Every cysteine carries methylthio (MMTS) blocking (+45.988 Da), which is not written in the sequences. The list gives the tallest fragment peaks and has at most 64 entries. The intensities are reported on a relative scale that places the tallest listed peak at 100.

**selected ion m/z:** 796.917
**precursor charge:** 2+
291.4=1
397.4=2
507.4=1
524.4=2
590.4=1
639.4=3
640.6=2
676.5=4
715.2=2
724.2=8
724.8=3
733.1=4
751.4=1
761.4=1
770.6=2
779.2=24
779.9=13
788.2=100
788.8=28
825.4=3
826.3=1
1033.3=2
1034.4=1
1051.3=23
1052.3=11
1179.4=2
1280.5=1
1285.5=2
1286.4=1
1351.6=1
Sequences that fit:
1. QLATKPEGEGYKGSK [99%]
Elemental formula: C69H113N19O24
Bond coverage: 4 of 14
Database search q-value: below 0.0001
From protein: Peptidyl-prolyl cis-trans isomerase (A0A1L4AAU8)
Residues: 74-88
Precursor neutral mass: 1591.819 Da
Residues the ladder does not order: A3-T4, P6-K15
Marked peaks: 524.4 [b5-H2O+], 676.5 [y13++], 733.1 [y14++], 788.2 [precursor-H2O++], 788.8 [precursor-NH3++], 1033.3 [y10-H2O+], 1051.3 [y10+], 1052.3 [y10+ M+1], 1179.4 [y11+]

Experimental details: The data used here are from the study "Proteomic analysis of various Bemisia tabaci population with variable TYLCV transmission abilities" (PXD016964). Organism of origin: Bemisia tabaci. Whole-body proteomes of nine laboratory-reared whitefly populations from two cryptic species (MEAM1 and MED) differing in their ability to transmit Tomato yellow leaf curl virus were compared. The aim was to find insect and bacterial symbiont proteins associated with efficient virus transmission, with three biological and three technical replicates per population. Recorded for this sample: material: whole adult insects; medium: cotton seedlings. Cleaved with trypsin. Instrument: LTQ Orbitrap Velos. Fragments were measured at unit resolution, so match them within 0.5 m/z.